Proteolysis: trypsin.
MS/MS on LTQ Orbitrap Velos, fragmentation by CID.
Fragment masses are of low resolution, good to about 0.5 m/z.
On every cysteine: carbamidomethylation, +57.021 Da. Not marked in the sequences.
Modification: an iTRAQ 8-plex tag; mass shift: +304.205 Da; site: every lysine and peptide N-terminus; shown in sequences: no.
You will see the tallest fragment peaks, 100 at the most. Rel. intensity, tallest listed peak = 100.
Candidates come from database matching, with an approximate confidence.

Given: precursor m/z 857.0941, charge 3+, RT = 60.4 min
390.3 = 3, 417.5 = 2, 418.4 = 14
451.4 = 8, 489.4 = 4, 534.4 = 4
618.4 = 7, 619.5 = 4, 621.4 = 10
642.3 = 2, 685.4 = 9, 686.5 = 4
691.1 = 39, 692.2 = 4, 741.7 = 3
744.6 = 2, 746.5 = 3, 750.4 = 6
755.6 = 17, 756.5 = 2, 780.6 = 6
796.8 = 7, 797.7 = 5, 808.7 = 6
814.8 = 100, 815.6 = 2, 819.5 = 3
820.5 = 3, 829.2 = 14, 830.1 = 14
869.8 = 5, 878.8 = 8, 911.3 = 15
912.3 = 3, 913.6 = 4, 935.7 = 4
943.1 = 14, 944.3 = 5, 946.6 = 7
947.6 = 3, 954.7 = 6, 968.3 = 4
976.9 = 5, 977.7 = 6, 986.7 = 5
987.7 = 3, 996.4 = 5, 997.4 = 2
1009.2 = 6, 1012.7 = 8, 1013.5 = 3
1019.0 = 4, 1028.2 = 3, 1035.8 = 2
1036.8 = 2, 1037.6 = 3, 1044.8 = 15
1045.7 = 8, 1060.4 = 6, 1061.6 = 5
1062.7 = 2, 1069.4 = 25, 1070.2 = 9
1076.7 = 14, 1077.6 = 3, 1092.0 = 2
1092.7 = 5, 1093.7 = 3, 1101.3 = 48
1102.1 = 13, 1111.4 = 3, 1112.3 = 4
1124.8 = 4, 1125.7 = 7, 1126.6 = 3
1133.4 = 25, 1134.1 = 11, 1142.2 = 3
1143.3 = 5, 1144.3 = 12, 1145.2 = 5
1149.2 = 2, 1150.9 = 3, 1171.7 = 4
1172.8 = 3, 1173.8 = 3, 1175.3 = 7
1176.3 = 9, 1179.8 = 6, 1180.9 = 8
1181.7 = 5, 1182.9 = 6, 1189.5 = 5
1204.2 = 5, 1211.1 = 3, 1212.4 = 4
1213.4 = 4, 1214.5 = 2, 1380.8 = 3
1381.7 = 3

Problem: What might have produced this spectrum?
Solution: LAEQAERYDEM[Oxidation]VESM[Oxidation]K, probability 0.99

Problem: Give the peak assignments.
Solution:
ion	m/z
a1+	390.3
b1+	418.4
y1+	451.4
b2+	489.4
b3+	618.4
y3+	685.4
y3+ isotope	686.5
b9++	691.1
b4+	746.5
b10++	755.6
b11++	829.2
b12++	878.8
y5+	913.6
b13++	943.1
b6+	946.6
b6+ isotope	947.6
y15++	1076.7
b9+	1380.8
b9+ isotope	1381.7

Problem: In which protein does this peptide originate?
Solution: 14-3-3 protein epsilon (Ywhae, P62260, Rattus norvegicus), residues 13 to 28.

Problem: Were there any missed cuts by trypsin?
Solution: The missed-cleavage count is 1, with no cut after R7.

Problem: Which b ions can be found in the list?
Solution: b1, b2, b3, b4, b6, b9, b10, b11, b12 and b13.